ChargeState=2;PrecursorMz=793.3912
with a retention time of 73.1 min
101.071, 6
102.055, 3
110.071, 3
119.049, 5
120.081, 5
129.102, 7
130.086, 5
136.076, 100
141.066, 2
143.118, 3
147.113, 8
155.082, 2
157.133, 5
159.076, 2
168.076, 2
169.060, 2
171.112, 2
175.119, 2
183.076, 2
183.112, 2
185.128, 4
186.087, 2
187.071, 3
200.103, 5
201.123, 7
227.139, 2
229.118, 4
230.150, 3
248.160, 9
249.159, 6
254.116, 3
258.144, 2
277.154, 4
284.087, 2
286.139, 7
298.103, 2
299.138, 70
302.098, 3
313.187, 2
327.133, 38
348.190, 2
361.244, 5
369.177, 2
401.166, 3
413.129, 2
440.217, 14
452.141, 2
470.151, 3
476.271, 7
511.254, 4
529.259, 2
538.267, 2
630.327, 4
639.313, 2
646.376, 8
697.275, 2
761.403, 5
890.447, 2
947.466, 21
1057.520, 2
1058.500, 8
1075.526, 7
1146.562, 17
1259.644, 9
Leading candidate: YYLAQGEDGLDLTK
Confidence: firm, 99%
Other contenders: none in contention
Mods: none
Chemical formula: C71H108N16O25
Calculated monoisotopic mass: 1584.7672 Da
Error: +0.4 ppm
Explained intensity: 91%
Bonds covered: 11 of 13
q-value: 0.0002
Protein: BMA-LGC-27 (bma-lgc-27, A0A0H5S2Y4)
Protein's organism: Brugia malayi
Measured neutral mass: 1584.768 Da
Stretches of unproven order: G9-L10
What each peak is: 147.113 = y1+; 248.160 = y2+; 361.244 = y3+; 476.271 = y4+; 646.376 = y6+; 761.403 = y7+; 890.447 = y8+; 947.466 = y9+; 1075.526 = y10+; 538.267 = y10++; 1146.562 = y11+; 1259.644 = y12+; 630.327 = y12++; 327.133 = b2+; 440.217 = b3+; 511.254 = b4+; 639.313 = b5+; 129.102 = y1-H2O+; 130.086 = y1-NH3+; 230.150 = y2-H2O+; 1057.520 = y10-H2O+; 1058.500 = y10-NH3+; 529.259 = y10-H2O++; 299.138 = a2+; 143.118 = int(GL-CO); 157.133 = int(LA-CO); 159.076 = int(GE-CO); 169.060 = int(GE-H2O); 171.112 = int(GL); 185.128 = int(LA); 186.087 = int(QG); 187.071 = int(GE); 200.103 = int(AQ); 201.123 = int(LD-CO); 229.118 = int(LD); 249.159 = int(YL-CO); 277.154 = int(YL); 284.087 = int(GED-H2O); 286.139 = int(DGL); 302.098 = int(GED); 313.187 = int(LAQ); 348.190 = int(YLA); 401.166 = int(DGLD); 101.071 = imm Q; 102.055 = imm E; 136.076 = imm Y

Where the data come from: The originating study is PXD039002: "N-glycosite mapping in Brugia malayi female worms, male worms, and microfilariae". The sample material stems from Brugia malayi. Experimental condition: material: microfilariae; time: microfilariae; treatment: PNGase F deglycosylation in 18O water; extract: total tryptic peptides (no enrichment). Digestion: trypsin. Fragmentation: HCD; instrument: Q Exactive.